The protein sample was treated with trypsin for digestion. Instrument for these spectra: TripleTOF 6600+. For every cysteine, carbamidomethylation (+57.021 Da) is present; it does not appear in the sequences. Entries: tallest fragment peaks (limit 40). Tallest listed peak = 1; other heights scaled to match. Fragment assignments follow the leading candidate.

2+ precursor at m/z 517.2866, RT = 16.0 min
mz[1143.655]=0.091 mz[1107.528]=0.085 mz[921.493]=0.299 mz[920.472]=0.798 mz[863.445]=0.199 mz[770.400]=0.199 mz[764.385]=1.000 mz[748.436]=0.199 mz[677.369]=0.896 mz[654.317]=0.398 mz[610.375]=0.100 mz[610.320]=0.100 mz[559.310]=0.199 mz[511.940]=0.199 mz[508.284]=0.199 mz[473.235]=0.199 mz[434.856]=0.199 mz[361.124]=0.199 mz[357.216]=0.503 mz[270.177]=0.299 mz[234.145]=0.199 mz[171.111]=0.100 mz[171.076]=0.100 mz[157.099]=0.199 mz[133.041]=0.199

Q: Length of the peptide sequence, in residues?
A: A total of 10 residues.

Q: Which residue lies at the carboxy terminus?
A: Lysine, i.e. K.

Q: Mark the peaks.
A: 171.111 -> b(2), 234.145 -> y(2), 270.177 -> b(3), 357.216 -> b(4), 508.284 -> precursor-H2O^2, 677.369 -> y(6), 764.385 -> y(7), 863.445 -> y(8), 920.472 -> y(9)

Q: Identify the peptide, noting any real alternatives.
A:
* LGVSPQAFSK: 0.99

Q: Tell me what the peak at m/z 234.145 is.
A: m/z: 234.145 | Ion: y(2) | Description: the last 2 residues (SK), charge 1+

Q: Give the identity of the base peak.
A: The peak at m/z 764.385 is assigned to y(7), which represents the last 7 residues (SPQAFSK), charge 1+.

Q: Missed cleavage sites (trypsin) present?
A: None were missed.

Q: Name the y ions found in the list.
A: y2, y6, y7, y8 and y9.